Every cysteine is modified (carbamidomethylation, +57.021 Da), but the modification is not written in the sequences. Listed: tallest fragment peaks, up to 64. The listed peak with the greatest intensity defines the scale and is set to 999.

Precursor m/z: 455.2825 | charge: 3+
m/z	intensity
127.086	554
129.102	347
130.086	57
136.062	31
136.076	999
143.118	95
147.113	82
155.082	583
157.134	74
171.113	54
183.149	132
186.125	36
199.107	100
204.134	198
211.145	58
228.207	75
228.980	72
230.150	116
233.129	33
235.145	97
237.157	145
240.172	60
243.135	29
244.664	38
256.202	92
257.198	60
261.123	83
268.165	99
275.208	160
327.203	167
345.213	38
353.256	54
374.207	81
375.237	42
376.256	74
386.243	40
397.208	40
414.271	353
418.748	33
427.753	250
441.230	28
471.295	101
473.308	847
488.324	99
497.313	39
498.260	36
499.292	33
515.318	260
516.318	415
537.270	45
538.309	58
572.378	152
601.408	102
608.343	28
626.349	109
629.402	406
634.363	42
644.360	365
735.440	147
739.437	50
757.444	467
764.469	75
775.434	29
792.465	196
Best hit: K(me)IPYIYVPTKK
Confidence: strong, 90%
Also possible: none close
Modifications: methylation on K1
Molecular formula: C68H110N14O15
Calculated monoisotopic mass: 1362.8275 Da
Mass error: -1.3 ppm
Matched intensity: 56%
Bond coverage: 9 of 10
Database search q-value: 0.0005
Order taken from the database: K1-I2
Ions assigned:
mz,ion
129.102,y1-18
130.086,y1-17
136.076,imm(Y)
147.113,y1
171.113,int(PT-28)
183.149,int(IP-28)
199.107,int(PT)
211.145,int(IP)
228.207,a2
230.150,int(TK)
233.129,int(PY-28)
237.157,y4^2
256.202,b2
257.198,y2-18
261.123,int(PY)
275.208,y2
327.203,int(PTK)
353.256,b3
374.207,int(IPY)
376.256,y3
473.308,y4
488.324,a4
499.292,b4-17
516.318,b4
537.270,int(PYIY)
572.378,y5
601.408,a5
629.402,b5
735.440,y6
764.469,a6
775.434,b6-17
792.465,b6

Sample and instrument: The protease here was trypsin. The measurements used Orbitrap Exploris 480 as the mass spectrometer and HCD for fragmentation.